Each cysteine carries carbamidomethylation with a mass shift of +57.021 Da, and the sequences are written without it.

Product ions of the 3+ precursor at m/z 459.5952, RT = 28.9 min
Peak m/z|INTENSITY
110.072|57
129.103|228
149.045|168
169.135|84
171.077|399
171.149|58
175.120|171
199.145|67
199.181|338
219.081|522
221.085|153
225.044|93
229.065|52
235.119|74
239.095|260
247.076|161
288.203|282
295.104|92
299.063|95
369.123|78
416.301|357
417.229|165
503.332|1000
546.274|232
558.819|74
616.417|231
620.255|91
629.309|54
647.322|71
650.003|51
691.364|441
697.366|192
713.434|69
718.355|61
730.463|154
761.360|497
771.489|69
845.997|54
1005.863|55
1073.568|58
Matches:
- RLM(+15.99)ETNLSKLR, probability 99%
Mods: oxidation on M3; Elemental formula: C57H105N19O18S; Monoisotopic mass: 1375.7606 Da; Precursor mass error: +2.3 ppm; Share of listed intensity explained: 47%; Taxon: Homo sapiens; Neutral mass: 1375.764 Da; Order not fixed by the main ion series: R1-M3
Annotated peaks: 175.120 is y1, 288.203 is y2, 416.301 is y3, 503.332 is y4, 616.417 is y5, 730.463 is y6, 417.229 is b3, 546.274 is b4, 647.322 is b5, 761.360 is b6, 713.434 is y6-NH3, 629.309 is b5-H2O, 697.366 is b6-CH4SO

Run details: The biological material was derived from Homo sapiens. The proteins were cleaved with trypsin. Peptide fragmentation: HCD.